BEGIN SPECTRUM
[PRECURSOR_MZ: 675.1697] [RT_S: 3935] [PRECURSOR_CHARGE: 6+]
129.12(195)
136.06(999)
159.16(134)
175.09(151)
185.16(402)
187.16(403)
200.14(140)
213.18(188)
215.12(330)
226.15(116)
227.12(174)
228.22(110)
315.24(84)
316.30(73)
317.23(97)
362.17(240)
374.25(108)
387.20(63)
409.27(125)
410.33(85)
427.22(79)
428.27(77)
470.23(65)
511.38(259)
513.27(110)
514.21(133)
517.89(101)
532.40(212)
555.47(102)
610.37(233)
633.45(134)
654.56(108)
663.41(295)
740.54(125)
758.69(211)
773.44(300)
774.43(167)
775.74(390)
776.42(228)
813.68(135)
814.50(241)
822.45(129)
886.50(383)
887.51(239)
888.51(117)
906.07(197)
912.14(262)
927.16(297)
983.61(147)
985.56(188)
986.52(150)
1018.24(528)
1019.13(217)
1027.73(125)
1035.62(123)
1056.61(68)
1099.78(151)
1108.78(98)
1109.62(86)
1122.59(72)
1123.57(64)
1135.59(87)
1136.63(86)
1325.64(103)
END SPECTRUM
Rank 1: LVNTISWHHEHGSQPELSYLMASGSNNAVIYVHNLK (90%)
Mods: none; Chemical formula: C180H273N51O54S; Calculated mass: 4044.9905 Da; Precursor mass error: -3.9 ppm; Protein's organism: Homo sapiens
Explained peaks:
129.12: y1-H2O
136.06: Y immonium
159.16: W immonium
185.16: a2
213.18: b2
215.12: b4++
374.25: y3
387.20: y6++
428.27: b4
511.38: y4
610.37: y5
758.69: y14++
773.44: y6
774.43: y6 iso1
814.50: b7
886.50: y7
887.51: y7 iso1
927.16: b16++
983.61: b17++
985.56: y8
986.52: y8 iso1
1018.24: b18-H2O++
1056.61: y9
1099.78: b19-H2O++
1108.78: b19++

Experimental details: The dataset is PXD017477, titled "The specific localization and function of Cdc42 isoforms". The biological material was derived from Homo sapiens. The digestion used trypsin. For these measurements the instrument was Orbitrap Fusion and fragmentation was done by HCD. Fragment masses are of low resolution, good to about 0.5 m/z.